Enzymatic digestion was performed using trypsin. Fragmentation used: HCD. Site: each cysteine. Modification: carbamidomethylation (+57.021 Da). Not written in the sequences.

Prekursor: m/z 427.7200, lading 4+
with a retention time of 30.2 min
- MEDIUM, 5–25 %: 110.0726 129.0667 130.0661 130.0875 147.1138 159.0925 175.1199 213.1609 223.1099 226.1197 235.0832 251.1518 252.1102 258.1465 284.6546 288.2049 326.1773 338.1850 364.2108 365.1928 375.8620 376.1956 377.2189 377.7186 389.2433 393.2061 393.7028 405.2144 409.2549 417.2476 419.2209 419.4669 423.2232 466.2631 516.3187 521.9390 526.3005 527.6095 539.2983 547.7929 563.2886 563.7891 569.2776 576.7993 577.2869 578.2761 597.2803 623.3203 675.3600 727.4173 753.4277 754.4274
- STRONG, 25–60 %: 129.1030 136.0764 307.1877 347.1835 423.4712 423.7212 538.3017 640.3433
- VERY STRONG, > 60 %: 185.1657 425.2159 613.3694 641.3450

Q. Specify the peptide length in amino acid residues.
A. A total of 13 residues.

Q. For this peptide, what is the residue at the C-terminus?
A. R = arginine.

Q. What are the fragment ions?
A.
175.1199  y1 +R
338.1850  y2 +Y
425.2159  y3 +S
538.3017  y4 +L
675.3600  y5 +H
466.2631  y7++ +KQ
547.7929  y8++ +Y
393.2061  y6-H2O++
393.7028  y6-NH3++
597.2803  b5-NH3
577.2869  b9-NH3++
423.2232  p-H2O++++
423.4712  p-NH3++++
110.0726  imm. H
136.0764  imm. Y
159.0925  imm. W
423.7212  p-NH3++++ isotope

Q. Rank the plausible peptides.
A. QGNKWYKQHLSYR, high

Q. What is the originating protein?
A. Matrix metalloproteinase-28 (MMP28, Q9H239), residues 126 to 138.

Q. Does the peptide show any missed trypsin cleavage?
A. 2 left uncut: after K4 and K7.